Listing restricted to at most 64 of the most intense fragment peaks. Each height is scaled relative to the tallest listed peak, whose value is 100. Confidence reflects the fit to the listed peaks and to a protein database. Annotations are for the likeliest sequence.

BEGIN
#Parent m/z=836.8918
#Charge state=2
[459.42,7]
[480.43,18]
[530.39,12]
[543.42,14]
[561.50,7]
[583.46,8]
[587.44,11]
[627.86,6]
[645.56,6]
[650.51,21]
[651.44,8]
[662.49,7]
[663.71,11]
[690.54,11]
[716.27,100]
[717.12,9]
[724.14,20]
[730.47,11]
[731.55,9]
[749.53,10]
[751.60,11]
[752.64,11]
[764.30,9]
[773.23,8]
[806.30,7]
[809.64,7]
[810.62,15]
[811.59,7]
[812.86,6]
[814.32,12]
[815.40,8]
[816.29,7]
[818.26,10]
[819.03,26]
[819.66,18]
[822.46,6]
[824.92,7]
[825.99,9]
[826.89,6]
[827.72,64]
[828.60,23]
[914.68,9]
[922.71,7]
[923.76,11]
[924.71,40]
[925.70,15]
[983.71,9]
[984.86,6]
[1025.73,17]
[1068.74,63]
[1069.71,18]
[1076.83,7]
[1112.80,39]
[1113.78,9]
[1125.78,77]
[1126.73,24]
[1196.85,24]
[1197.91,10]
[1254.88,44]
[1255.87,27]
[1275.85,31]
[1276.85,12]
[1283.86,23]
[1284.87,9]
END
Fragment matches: y5 at 583.46, y6 at 730.47, y7 at 827.72, y8 at 914.68, y10 at 1068.74, y11 at 1125.78, y12 at 1196.85, y13 at 1283.86, y14++ at 716.27, y16++ at 773.23, y7-H2O at 809.64, y7-NH3 at 810.62, b6-H2O at 459.42, b7-H2O at 530.39, b8-H2O at 587.44, y7-NH3 isotope at 811.59, y10 isotope at 1069.71, y11 isotope at 1126.73, y12 isotope at 1197.91, y13 isotope at 1284.87
Suggested sequence: GAGGFSAGPGSPFSFSSR
How sure: very strong, 99%
PTMs: none
Elemental formula: C74H105N21O24
Precursor mass error: +2.9 ppm
Intensity explained: 46%
Bond coverage: 10 of 17
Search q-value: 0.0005
Protein: Uncharacterized protein (SELMODRAFT_158543, D8SV21)
Taxon: Selaginella moellendorffii
Residues the ladder does not order: G1-A2, P9-G10, S14-R18

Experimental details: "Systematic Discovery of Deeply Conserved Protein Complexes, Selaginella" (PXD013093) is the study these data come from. Sample source (organism): Selaginella moellendorffii. The sample: run type: fraction series; material: green tissue; extract: native protein extract, size exclusion chromatography; fraction: SEC fraction 23. The digesting enzyme was trypsin. The mass spectrometer was Orbitrap Fusion Lumos. Fragment tolerance: 0.5 m/z.